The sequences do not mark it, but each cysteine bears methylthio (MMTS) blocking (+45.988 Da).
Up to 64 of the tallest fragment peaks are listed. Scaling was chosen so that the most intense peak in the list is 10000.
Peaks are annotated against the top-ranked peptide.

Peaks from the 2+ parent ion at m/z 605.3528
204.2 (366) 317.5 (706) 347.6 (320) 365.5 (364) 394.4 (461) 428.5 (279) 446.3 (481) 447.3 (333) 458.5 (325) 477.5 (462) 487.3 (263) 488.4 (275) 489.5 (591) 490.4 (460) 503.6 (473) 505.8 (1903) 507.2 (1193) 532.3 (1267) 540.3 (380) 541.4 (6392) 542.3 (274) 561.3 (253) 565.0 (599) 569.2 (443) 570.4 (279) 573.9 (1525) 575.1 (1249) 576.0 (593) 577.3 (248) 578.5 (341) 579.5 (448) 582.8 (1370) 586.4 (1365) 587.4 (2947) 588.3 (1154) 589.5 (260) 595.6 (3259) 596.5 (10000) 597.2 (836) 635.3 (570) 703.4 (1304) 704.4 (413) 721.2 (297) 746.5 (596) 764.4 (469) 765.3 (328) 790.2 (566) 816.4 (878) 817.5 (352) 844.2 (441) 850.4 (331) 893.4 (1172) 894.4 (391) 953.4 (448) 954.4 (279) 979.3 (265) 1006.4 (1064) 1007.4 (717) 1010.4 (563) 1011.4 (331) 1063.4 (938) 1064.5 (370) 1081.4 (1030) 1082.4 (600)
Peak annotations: y2 (204.2); y4 (446.3); y6 (703.4); y7 (816.4); y8 (953.4); y9 (1010.4); y9^2 (505.8); y10 (1081.4); y10^2 (541.4); b5 (507.2); b6 (635.3); b7 (764.4); b8 (893.4); b9 (1006.4); b10 (1063.4); b7-H2O (746.5); b10^2 or y10-H2O^2 (532.3); parent-H2O^2 (596.5); y6+i (704.4); y7+i (817.5); b8+i (894.4); y8+i (954.4); b9+i (1007.4); y9+i (1011.4); y10+i (1082.4)
Best hit: KAGHIKEELGK, probability 99%
Molecular formula: C53H92N16O16; Calculated mass: 1208.6877 Da; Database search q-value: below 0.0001; Neutral mass: 1208.691 Da

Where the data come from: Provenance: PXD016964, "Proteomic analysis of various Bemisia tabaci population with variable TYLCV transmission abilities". Material from Bemisia tabaci was analysed. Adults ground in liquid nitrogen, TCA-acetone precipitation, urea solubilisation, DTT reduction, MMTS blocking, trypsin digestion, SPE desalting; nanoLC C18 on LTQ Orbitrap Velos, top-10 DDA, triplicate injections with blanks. Conditions of this sample: material: whole adult insects; medium: cotton seedlings. Protease: trypsin. Source instrument: LTQ Orbitrap Velos. Fragments were measured at unit resolution, so match them within 0.5 m/z.